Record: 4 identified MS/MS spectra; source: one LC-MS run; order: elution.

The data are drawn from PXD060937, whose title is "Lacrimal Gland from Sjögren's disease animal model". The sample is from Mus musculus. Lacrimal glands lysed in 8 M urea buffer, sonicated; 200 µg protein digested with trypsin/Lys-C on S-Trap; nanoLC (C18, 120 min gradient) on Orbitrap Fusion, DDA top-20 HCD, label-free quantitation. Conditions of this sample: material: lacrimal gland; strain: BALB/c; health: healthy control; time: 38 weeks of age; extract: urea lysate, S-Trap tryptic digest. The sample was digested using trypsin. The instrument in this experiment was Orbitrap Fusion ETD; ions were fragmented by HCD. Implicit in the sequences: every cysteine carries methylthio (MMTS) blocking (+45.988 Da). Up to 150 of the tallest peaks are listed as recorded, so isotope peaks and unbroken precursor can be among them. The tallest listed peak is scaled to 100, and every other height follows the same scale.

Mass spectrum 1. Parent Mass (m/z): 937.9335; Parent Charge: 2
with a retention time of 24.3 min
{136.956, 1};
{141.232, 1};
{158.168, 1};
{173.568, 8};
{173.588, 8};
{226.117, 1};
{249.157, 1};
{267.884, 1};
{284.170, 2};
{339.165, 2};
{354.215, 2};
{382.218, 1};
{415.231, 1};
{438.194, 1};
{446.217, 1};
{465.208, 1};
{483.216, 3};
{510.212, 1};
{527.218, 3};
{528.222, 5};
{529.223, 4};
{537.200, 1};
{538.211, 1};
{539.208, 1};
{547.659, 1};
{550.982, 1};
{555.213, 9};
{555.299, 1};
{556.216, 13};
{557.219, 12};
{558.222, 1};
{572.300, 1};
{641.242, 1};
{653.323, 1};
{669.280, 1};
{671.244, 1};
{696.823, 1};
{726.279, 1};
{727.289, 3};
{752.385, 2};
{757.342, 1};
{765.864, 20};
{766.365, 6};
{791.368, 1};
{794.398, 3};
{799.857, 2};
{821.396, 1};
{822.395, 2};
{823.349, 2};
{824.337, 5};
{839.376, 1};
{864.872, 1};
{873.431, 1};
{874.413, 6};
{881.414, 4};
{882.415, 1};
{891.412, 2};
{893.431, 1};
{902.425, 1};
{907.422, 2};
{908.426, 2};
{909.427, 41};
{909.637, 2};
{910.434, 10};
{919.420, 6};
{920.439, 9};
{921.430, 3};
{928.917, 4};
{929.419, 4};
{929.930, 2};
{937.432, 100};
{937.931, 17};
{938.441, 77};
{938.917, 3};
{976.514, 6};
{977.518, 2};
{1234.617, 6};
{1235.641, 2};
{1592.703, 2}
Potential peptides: {"YLCNTPQKPNDRDHK": "90%"}
Modified residues: only the fixed ones; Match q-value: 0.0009; From protein: Long-chain fatty acid transport protein 2 (Slc27a2, O35488)
What each peak is:
249.157  a2
284.170  y2
555.299  y4
641.242  b5
799.857  y13(2+)
864.872  b14(2+)
881.414  y7
882.415  y7 iso1
928.917  prec-H2O(2+)
929.419  prec-H2O(2+) iso1
937.931  prec(2+)
1234.617  y10

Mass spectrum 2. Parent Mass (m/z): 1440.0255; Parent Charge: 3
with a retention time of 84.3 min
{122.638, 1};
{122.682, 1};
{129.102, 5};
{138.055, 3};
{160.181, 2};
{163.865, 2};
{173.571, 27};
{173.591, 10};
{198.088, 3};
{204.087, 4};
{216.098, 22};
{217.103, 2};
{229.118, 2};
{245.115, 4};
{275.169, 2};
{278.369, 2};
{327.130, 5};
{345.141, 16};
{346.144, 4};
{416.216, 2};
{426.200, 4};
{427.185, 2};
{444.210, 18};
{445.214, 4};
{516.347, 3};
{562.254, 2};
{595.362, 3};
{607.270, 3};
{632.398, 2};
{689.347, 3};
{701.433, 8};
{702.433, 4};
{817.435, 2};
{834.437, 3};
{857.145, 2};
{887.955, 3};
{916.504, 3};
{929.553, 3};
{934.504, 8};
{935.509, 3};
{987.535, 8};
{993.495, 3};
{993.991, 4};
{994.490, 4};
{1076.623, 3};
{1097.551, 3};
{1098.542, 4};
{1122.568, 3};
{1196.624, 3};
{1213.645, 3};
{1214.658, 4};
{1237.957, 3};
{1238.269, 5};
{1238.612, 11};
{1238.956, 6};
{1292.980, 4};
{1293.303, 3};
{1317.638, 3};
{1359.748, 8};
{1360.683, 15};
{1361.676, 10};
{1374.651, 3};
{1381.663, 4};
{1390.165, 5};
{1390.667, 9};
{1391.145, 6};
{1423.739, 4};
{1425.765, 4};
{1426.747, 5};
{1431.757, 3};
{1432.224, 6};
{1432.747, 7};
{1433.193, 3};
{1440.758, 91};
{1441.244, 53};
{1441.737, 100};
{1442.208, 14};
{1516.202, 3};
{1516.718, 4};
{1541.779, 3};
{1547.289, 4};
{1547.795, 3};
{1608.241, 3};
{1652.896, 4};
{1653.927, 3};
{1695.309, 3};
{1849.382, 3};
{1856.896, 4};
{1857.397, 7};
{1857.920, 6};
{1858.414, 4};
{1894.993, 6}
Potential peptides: {"NTEVYPILSSALHDPQYFEQPDSFNPDHFLDANGALKK": "90%"}
Modified residues: none; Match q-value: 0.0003
What each peak is:
129.102  y1-H2O
198.088  b2-H2O
216.098  b2
217.103  b2 iso1
327.130  b3-H2O
345.141  b3
346.144  b3 iso1
416.216  a4
426.200  b4-H2O
427.185  b4-NH3
444.210  b4
445.214  b4 iso1
516.347  y5
607.270  b5
701.433  y7
702.433  y7 iso1
929.553  y9
993.495  y18(2+)
993.991  y18(2+) iso1
994.490  y18(2+) iso2
1076.623  y10
1196.624  y11-NH3
1213.645  y11
1214.658  y11 iso1
1381.663  b24-NH3(2+)
1390.165  b24(2+)
1390.667  b24(2+) iso1
1425.765  b13
1695.309  b29(2+)

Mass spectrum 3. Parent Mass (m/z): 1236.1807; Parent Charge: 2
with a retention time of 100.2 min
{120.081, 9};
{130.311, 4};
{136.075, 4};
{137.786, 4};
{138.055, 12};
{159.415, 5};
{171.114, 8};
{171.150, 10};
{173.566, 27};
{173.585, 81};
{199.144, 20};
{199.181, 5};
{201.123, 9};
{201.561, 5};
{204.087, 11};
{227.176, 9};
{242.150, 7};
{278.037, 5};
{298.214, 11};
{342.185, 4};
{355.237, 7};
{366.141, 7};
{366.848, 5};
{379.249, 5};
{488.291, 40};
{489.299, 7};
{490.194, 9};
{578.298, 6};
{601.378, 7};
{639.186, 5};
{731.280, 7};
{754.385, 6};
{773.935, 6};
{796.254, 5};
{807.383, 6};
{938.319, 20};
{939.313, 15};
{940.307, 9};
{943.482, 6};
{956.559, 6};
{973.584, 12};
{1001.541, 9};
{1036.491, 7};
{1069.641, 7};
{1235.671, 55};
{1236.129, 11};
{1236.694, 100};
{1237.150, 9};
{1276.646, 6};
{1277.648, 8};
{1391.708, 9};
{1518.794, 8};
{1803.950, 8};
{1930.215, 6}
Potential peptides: {"LLLQSLGDSTM(ox)AGVLNQLLPMIK": "90%"}
Modified residues: oxidation on M11; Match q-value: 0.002; From protein: Sec1 family domain-containing protein 2 (Scfd2, Q8BTY8)
What each peak is:
199.181  a2
227.176  b2
488.291  y4
601.378  y5
956.559  y8
1069.641  y9
1803.950  y17

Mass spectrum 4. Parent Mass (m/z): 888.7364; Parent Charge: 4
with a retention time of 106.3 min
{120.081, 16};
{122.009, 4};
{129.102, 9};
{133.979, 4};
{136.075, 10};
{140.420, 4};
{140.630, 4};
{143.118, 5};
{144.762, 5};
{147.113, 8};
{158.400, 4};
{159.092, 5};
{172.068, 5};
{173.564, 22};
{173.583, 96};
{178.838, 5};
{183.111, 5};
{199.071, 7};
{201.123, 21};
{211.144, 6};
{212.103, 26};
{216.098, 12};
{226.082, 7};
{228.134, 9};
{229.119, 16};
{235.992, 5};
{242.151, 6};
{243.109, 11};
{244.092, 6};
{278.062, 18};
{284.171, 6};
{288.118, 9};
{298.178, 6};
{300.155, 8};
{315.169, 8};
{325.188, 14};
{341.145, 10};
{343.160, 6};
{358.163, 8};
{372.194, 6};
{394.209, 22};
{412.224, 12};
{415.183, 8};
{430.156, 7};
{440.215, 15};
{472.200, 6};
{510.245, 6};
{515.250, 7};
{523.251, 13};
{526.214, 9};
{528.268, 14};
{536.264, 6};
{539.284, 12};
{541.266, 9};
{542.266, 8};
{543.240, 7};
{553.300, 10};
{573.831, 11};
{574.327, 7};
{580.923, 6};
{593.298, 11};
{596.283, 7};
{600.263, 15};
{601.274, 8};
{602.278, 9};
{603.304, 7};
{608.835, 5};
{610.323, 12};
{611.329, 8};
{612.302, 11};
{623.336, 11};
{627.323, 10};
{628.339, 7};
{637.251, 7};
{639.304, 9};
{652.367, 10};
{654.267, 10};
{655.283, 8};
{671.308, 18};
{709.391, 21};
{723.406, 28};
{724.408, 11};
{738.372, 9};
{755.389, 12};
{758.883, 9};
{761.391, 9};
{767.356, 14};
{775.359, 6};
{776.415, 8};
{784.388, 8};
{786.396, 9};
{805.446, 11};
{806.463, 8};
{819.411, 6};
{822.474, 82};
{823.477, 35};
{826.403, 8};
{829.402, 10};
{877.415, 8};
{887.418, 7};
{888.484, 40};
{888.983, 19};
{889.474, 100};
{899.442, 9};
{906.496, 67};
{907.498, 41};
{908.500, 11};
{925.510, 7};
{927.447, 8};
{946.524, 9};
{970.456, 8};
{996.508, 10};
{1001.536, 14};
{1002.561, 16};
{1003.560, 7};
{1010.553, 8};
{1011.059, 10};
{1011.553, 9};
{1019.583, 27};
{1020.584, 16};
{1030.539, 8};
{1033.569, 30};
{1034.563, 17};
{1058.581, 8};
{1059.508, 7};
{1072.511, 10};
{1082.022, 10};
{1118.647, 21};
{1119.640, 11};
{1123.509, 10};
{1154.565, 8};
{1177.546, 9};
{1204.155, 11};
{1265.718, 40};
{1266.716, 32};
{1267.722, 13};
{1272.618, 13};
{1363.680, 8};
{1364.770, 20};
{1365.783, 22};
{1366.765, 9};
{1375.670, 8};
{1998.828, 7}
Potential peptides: {"LPENVVAVPNLSEAVQDADLLVFVIPHQFIHK": "90%"}
Modified residues: none; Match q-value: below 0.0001; From protein: Glycerol-3-phosphate dehydrogenase 1-like protein (Gpd1l, Q3ULJ0)
What each peak is:
120.081  F immonium
129.102  y1-H2O
147.113  y1
211.144  b2
284.171  y2
288.118  internal SEA
300.155  internal EAV
315.169  internal NLS
325.188  internal PNL
341.145  internal PEN
343.160  internal ENV
415.183  internal DADL
430.156  internal QDAD
440.215  internal PENV
510.245  internal PHQF
539.284  internal PENVV
541.266  internal PNLSE
553.300  b5
610.323  internal PENVVA
611.329  internal PENVVA iso1
612.302  internal PNLSEA
652.367  b6
723.406  b7
724.408  b7 iso1
805.446  b8-NH3
822.474  b8
823.477  b8 iso1
906.496  y7
907.498  y7 iso1
908.500  y7 iso2
946.524  y16(2+)
1002.561  y8-NH3
1003.560  y8-NH3 iso1
1010.553  y17(2+)
1011.059  y17(2+) iso1
1011.553  y17(2+) iso2
1019.583  y8
1020.584  y8 iso1
1033.569  b10
1118.647  y9
1119.640  y9 iso1
1265.718  y10
1266.716  y10 iso1
1267.722  y10 iso2